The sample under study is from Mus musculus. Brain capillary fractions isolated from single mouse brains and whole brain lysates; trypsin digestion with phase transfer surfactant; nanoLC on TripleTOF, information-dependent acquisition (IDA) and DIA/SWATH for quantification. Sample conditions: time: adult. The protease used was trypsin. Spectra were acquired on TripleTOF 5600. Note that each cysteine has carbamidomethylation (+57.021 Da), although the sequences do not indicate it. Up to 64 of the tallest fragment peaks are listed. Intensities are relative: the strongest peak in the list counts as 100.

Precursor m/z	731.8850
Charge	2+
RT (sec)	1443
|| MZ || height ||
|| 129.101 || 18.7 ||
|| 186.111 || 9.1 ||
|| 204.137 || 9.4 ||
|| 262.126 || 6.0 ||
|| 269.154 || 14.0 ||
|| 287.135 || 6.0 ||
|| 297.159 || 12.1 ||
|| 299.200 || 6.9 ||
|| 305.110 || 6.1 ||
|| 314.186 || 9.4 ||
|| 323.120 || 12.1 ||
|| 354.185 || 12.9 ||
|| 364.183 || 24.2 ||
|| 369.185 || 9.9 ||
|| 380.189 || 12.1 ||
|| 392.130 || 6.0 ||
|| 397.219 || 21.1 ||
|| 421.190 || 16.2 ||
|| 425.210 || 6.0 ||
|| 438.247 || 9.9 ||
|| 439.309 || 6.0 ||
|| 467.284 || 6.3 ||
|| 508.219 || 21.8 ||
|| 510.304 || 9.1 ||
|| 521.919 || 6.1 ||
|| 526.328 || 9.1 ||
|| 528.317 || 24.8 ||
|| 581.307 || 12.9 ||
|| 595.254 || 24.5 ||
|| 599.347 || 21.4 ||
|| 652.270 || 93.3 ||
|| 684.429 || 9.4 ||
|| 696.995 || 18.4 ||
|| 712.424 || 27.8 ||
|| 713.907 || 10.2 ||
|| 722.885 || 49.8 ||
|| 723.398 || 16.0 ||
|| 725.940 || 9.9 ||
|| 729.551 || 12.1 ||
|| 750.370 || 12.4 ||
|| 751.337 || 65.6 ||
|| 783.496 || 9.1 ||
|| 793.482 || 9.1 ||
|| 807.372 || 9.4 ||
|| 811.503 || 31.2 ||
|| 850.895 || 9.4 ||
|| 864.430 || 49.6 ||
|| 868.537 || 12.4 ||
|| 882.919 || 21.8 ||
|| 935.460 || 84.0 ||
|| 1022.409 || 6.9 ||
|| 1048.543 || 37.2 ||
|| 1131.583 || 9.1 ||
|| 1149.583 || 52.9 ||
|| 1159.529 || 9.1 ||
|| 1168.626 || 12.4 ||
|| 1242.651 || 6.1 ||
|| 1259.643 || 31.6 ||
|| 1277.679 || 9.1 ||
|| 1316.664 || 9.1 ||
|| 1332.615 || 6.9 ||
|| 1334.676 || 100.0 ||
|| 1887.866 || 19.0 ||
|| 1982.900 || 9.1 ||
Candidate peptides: {"KGQTLALVGSSGCGK": "99%"}
Mods: only the fixed ones | Calculated monoisotopic mass: 1461.7610 Da | Mass error: -3.8 ppm | Intensity explained: 69% | Backbone bonds with an ion: 12 of 14 | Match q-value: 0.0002 | Observed mass: 1461.755 Da | Order not fixed by the main ion series: G2-Q3, G12-C13
Peak annotations:
mz,ion
129.101,y_1-H2O
204.137,y_2
287.135,int(GQT)
297.159,b_3-NH3
314.186,b_3
397.219,b_4-H2O
421.190,y_4
508.219,y_5
510.304,b_5-H2O
528.317,b_5
595.254,y_6
599.347,b_6
652.270,y_7
712.424,b_7
722.885,precursor-H2O^2
751.337,y_8
793.482,b_8-H2O
811.503,b_8
864.430,y_9
868.537,b_9
935.460,y_10
1048.543,y_11
1131.583,y_12-H2O
1149.583,y_12
1259.643,b_13
1316.664,b_14
1334.676,y_14